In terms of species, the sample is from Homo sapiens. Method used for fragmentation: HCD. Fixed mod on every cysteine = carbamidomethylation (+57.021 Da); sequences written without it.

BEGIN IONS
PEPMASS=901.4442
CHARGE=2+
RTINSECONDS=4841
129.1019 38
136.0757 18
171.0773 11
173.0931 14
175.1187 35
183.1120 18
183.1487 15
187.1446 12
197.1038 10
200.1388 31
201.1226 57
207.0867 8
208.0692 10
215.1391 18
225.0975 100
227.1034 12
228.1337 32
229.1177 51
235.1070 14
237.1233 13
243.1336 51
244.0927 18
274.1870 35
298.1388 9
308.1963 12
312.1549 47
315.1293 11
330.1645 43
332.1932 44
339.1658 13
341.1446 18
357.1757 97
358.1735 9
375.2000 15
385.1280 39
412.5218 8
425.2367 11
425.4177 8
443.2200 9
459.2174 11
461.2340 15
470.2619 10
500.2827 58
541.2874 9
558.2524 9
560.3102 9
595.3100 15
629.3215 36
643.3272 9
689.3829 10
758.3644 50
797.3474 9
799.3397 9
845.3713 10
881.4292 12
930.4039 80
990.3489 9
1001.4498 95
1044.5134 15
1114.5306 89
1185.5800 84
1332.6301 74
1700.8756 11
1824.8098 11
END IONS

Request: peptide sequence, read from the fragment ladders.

A neutral mass of 1800.874 Da follows from the precursor at m/z 901.4442 with charge 2+.

Take water plus a proton (19.018) as the start and read the y series from the C-terminus:
y1 175.1187: +156.1009 = R
y2 274.1870: +99.0683 = V
y4 500.2827: +226.0957 = perhaps E + P (order unknown)
y5 629.3215: +129.0388 = E
y6 758.3644: +129.0429 = E
y8 930.4039: +172.0395 = perhaps D + G (order unknown)
y9 1001.4498: +71.0459 = A
y10 1114.5306: +113.0808 = L/I
y11 1185.5800: +71.0494 = A
y12 1332.6301: +147.0501 = F
Between the last y ion and the whole peptide (MH+): 469.25 = a gap, left open

b fragments, read from the N-terminus, starting with one proton (1.007):
b2 243.1336: +242.1263 = perhaps E + L/I, or K + N (order unknown)
b3 357.1757: +114.0421 = N
b4 470.2619: +113.0862 = L/I

What the steps support is <gap 242.1263>NLFALA<gap 172.0395>EE<gap 226.0957>VR; they leave the rest open. Any L could be I.

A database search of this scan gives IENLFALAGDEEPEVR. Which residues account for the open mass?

IE weighs 242.127, for the gap of 242.1263.
GD weighs 172.048, for the gap of 172.0395.
PE weighs 226.095, for the gap of 226.0957.
The peptide's calculated mass is 1800.889 Da.

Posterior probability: 0.90
Ion assignments:
175.1187,y1 +R
274.1870,y2 +V
500.2827,y4 +PE
629.3215,y5 +E
758.3644,y6 +E
930.4039,y8 +GD
1001.4498,y9 +A
1114.5306,y10 +L
1185.5800,y11 +A
1332.6301,y12 +F
243.1336,b2 +IE
357.1757,b3 +N
470.2619,b4 +L
339.1658,b3-18
215.1391,a2
200.1388,int(NL-28)
201.1226,int(EV-28)
227.1034,int(EP)
228.1337,int(NL)
229.1177,int(EV)
244.0927,int(EN)
332.1932,int(LFA)
375.2000,int(NLF)